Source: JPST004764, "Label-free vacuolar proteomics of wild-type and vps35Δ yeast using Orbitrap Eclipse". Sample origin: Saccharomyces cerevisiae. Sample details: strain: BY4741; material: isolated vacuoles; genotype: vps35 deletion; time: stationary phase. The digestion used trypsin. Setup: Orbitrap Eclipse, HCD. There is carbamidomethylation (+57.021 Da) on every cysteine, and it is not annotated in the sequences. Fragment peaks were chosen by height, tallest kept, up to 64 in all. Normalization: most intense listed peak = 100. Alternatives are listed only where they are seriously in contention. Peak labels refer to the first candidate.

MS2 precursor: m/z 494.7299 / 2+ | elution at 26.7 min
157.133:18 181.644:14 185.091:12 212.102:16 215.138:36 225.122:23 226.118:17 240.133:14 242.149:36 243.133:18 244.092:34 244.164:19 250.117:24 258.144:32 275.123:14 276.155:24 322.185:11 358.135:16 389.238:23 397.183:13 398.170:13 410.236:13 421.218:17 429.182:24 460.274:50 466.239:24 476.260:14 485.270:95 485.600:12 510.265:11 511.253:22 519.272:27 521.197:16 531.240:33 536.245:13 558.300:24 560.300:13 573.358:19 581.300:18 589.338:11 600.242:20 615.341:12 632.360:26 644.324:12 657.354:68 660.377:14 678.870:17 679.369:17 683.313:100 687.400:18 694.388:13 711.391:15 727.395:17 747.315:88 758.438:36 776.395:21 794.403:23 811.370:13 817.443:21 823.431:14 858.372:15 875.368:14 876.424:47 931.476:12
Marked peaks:
ion	m/z
y4	600.242
y5 +F	747.315
y6 +Q	875.368
b2 +LQ	242.149
y3-CH4SO	421.218
y4-CH4SO	536.245
y5-CH4SO	683.313
y6-CH4SO	811.370
y6-H2O²⁺	429.182
b2-NH3	225.122
Sequence: LQFDM(+15.99)YR, probability 0.90
Molecular formula: C44H65N11O13S
Explained intensity: 23%
Species: Saccharomyces cerevisiae
Precursor neutral mass: 987.445 Da
Probable co-eluting peptide: DQNYPGAIAIHHPNVAEK, 4+, precursor 494.25. Ions: b2 244.092, y2 276.155, b3 358.135, b4 521.197, y5 560.300, y6 657.354, y8 931.476